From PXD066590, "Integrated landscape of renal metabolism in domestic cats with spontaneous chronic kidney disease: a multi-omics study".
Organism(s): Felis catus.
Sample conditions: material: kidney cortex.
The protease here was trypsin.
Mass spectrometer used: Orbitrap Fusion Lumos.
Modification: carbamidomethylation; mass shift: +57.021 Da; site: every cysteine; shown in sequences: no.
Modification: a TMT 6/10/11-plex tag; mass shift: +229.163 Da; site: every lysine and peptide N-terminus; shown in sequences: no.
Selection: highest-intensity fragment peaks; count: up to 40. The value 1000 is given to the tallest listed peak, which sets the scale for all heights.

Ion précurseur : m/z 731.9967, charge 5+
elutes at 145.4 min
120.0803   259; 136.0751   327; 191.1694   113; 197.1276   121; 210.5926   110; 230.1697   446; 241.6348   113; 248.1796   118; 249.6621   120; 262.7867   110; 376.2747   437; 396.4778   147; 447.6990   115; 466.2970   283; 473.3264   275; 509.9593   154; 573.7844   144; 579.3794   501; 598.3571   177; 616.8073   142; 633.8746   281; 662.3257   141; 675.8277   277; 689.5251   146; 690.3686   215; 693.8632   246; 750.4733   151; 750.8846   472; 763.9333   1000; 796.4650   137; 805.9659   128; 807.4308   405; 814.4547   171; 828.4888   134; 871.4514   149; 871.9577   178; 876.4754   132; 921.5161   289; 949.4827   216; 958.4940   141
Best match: MEAVLRENVDNLQSSLTPYADEFKAK
Match confidence: high
Molecular formula: C153[13C]12H266N37[15N]3O50S; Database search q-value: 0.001; From protein: Apolipoprotein A-IV (APOA4, M3W955); Taxon: Felis catus; Residues the ladder does not order: M1-D10, P18-Y19, D21-A25
Labelled peaks: 120.0803 (immonium F); 136.0751 (immonium Y); 230.1697 (whole tag); 376.2747 (y1); 598.3571 (y6²⁺); 633.8746 (y7²⁺); 693.8632 (b10²⁺); 750.8846 (b11²⁺); 763.9333 (y9²⁺); 807.4308 (b12²⁺); 814.4547 (y10²⁺); 871.4514 (b13²⁺); 871.9577 (b13²⁺ 13C); 949.4827 (b15-H2O²⁺); 958.4940 (b15²⁺)